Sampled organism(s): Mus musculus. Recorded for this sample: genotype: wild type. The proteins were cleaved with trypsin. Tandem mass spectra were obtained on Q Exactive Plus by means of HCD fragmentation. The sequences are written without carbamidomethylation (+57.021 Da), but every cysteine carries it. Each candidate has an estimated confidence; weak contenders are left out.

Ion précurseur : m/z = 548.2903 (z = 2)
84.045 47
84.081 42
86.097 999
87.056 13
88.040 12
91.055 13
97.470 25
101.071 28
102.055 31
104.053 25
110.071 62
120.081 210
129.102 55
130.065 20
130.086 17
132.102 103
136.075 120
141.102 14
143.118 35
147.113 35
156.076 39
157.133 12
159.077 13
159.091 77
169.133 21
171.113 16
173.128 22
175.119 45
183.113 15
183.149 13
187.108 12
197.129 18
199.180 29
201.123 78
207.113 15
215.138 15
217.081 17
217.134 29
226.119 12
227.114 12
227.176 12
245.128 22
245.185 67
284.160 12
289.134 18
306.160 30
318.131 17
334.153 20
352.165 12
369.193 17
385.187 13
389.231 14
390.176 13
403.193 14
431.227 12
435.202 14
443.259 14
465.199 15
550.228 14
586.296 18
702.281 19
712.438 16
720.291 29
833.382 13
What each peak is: 132.10 = y1 +L | 245.19 = y2 +I | 334.15 = b2 +WF | 435.20 = b3 +T | 550.23 = b4 +D | 227.18 = y2-H2O | 720.29 = b6-H2O | 833.38 = b7-H2O | 306.16 = a2 | 173.13 = int SI-CO | 183.11 = int SI-H2O | 201.12 = int SI | 217.08 = int TD | 318.13 = int TDT | 465.20 = int FTDT | 86.10 = immonium L/I | 88.04 = immonium D | 120.08 = immonium F | 159.09 = immonium W
Potential peptides:
1. WFTDTSIIL | possible, 55%
Precursor neutral mass: 1094.566 Da